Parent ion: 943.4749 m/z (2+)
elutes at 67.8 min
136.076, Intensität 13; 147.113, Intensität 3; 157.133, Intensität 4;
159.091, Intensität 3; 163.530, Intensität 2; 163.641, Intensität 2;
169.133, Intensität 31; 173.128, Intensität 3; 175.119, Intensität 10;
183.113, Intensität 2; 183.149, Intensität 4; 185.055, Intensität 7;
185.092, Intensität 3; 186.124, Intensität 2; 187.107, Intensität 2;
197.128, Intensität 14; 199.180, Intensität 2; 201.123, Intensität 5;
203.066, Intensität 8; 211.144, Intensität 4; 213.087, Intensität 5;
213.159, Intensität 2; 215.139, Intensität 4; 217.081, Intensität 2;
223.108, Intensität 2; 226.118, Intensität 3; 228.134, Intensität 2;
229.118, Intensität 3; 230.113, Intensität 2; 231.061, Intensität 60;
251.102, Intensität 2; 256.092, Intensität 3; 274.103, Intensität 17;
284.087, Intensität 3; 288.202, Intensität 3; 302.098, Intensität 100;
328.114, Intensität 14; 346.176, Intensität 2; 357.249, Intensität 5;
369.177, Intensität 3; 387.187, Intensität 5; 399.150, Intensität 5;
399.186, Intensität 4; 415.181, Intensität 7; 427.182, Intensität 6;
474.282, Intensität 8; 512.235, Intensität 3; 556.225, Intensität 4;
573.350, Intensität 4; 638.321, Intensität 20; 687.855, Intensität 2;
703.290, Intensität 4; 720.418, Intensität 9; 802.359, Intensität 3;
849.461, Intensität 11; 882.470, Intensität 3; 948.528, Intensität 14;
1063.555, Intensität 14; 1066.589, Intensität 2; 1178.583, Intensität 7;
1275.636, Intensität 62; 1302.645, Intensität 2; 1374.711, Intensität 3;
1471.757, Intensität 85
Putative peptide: DDAIPVPDDVEFVWLR [very high]
Mods: none
Precursor mass error: +5.0 ppm
Matched intensity: 85%
Cleavages seen: 14 of 15
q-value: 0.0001
From protein: Beta-xylosidase (xynB_2, C7GHZ8)
Protein positions: 451-466
Measured neutral mass: 1884.935 Da
Order not shown by the fragments: none
Identified fragments:
imm W 159.09
internal PV-CO 169.13
y(1) 175.12
internal IP-CO 183.15
internal PD-CO 185.09
internal PV 197.13
internal VE-CO 201.12
a(2) 203.07
internal IP 211.14
internal PD 213.09
internal VE 229.12
b(2) 231.06
a(3) 274.10
b(3)-H2O 284.09
y(2) 288.20
b(3) 302.10
internal PDD 328.11
a(4) 387.19
b(4) 415.18
internal VPDD 427.18
y(3) 474.28
b(5) 512.24
internal PDDVE 556.23
y(4) 573.35
y(10)++ 638.32
y(11)++ 687.86
internal PDDVEF 703.29
y(5) 720.42
y(6) 849.46
y(7) 948.53
y(8) 1063.56
y(9) 1178.58
y(10) 1275.64
y(11) 1374.71
y(12) 1471.76

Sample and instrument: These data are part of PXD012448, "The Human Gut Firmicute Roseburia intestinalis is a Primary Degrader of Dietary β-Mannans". The sample was taken from Roseburia intestinalis L1-82. Experimental condition: strain: L1-82; genome: PRJNA30005; medium: YCFA with 0.5% glucose; time: mid-exponential phase. Protein cleavage by trypsin. The fragmentation method was HCD, and the measurements were made on Q Exactive.